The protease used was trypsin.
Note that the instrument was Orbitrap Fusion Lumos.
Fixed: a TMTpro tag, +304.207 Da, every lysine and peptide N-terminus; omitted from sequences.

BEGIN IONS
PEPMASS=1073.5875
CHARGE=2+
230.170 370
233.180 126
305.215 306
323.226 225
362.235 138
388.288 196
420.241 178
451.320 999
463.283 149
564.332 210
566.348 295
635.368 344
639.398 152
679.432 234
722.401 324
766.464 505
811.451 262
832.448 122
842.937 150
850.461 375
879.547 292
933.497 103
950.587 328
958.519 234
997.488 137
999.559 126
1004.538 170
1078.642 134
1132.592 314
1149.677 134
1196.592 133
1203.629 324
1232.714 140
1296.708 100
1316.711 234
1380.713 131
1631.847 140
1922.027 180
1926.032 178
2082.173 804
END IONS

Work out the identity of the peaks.
m/z 451.320: y_1 +K
m/z 566.348: y_2 +D
m/z 679.432: y_3 +L
m/z 766.464: y_4 +S
m/z 879.547: y_5 +L
m/z 950.587: y_6 +A
m/z 1078.642: y_7 +Q
m/z 1149.677: y_8 +A
m/z 1296.708: y_9 +M[Oxidation]
m/z 362.235: b_1 +G
m/z 463.283: b_2 +T
m/z 564.332: b_3 +T
m/z 635.368: b_4 +A
m/z 722.401: b_5 +S
m/z 850.461: b_6 +Q
m/z 997.488: b_7 +M[Oxidation]
m/z 1196.592: b_9 +AQ
m/z 1380.713: b_11 +AL
m/z 1232.714: y_9-CH4SO
m/z 832.448: b_6-H2O
m/z 933.497: b_7-CH4SO
m/z 1004.538: b_8-CH4SO
m/z 1132.592: b_9-CH4SO
m/z 1203.629: b_10-CH4SO
m/z 1316.711: b_11-CH4SO
m/z 1631.847: b_14-CH4SO
m/z 305.215: intact tag

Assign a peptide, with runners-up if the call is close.
GTTASQM[Oxidation]AQALSLDK, probability 0.99

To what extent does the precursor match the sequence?
By calculation the m/z is 1073.5871, which means an error of +0.4 ppm.